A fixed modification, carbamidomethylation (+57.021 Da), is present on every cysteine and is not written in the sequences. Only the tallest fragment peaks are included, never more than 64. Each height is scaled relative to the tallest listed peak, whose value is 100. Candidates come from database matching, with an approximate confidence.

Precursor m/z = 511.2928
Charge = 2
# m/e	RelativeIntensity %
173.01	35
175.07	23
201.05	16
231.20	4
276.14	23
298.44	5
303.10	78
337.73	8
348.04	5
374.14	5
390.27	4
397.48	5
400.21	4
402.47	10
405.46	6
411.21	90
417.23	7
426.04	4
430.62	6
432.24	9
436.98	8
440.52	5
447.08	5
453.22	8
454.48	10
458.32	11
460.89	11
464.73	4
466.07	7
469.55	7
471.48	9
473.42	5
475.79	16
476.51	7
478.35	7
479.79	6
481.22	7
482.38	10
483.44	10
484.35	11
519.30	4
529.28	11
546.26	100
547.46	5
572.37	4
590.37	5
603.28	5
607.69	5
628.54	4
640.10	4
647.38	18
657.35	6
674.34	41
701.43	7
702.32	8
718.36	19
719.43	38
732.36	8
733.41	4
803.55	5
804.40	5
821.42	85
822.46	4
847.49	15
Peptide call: TVFKNEKR - 0.99
Mods: none; Molecular formula: C45H76N14O13; Precursor mass error: -0.6 ppm; Explained intensity: 65%; Backbone bonds with an ion: 7 of 7; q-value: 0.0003; Observed mass: 1020.571 Da; Order not fixed by the main ion series: none
Labelled peaks: 175.07 (y(1)); 303.10 (y(2)); 432.24 (y(3)); 546.26 (y(4)); 674.34 (y(5)); 821.42 (y(6)); 411.21 (y(6)^2+); 460.89 (y(7)^2+); 201.05 (b(2)); 590.37 (b(5)); 719.43 (b(6)); 847.49 (b(7)); 529.28 (y(4)-NH3); 657.35 (y(5)-NH3); 804.40 (y(6)-NH3); 458.32 (b(4)-H2O); 572.37 (b(5)-H2O); 702.32 (b(6)-NH3); 173.01 (a(2)); 822.46 (y(6) isotope)

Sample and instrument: The study covers Mus musculus and Rattus norvegicus. Recorded for this sample: material: brain membrane fraction; treatment: affinity purification with anti-NRX1A; method: Orbitrap Elite, CID top10. Digest: trypsin. Low-resolution MS/MS; allow 0.5 m/z on fragment masses.